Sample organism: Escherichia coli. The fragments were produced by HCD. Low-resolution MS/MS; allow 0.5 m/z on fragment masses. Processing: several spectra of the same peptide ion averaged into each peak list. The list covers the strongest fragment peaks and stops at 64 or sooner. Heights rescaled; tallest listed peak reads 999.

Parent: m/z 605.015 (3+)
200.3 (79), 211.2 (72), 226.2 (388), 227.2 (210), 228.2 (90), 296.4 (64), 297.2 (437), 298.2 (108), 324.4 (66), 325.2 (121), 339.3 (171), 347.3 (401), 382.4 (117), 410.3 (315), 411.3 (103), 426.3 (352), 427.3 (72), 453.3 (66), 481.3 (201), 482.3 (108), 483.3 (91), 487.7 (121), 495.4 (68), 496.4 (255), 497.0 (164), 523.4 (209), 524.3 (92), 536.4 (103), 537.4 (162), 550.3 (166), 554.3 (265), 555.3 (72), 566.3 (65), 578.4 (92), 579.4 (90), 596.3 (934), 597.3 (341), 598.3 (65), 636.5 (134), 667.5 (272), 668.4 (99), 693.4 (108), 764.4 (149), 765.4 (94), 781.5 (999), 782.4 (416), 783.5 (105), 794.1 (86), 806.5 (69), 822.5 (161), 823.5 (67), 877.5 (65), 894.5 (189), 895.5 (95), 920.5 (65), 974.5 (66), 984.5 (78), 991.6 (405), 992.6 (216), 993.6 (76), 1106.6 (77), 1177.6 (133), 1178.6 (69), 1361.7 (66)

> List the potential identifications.
LLPQAIADPLNL(+6.02)QSWK 0.99

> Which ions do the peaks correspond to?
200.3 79 ?
211.2 72 ?
226.2 388 ?
227.2 210 ?
228.2 90 ?
296.4 64 a3
297.2 437 ?
298.2 108 ?
324.4 66 b3
325.2 121 ?
339.3 171 ?
347.3 401 ?
382.4 117 ?
410.3 315 ?
411.3 103 ?
426.3 352 ?
427.3 72 ?
453.3 66 ?
481.3 201 ?
482.3 108 ?
483.3 91 ?
487.7 121 ?
495.4 68 a5
496.4 255 y8^2+
497.0 164 ?
523.4 209 b5
524.3 92 b5 13C
536.4 103 ?
537.4 162 ?
550.3 166 ?
554.3 265 y9^2+
555.3 72 ?
566.3 65 ?
578.4 92 ?
579.4 90 ?
596.3 934 ?
597.3 341 ?
598.3 65 ?
636.5 134 b6
667.5 272 y5
668.4 99 y5 13C
693.4 108 ?
764.4 149 y6-NH3
765.4 94 y6-NH3 13C
781.5 999 y6
782.4 416 y6 13C
783.5 105 ?
794.1 86 y14^2+
806.5 69 ?
822.5 161 b8
823.5 67 b8 13C
877.5 65 y7-NH3
894.5 189 y7
895.5 95 y7 13C
920.5 65 ?
974.5 66 y8-NH3
984.5 78 ?
991.6 405 y8
992.6 216 y8 13C
993.6 76 ?
1106.6 77 y9
1177.6 133 y10
1178.6 69 y10 13C
1361.7 66 y12

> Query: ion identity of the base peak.
Ion y6 is the peak at m/z 781.5: the last 6 residues (NLQSWK), charge 1+.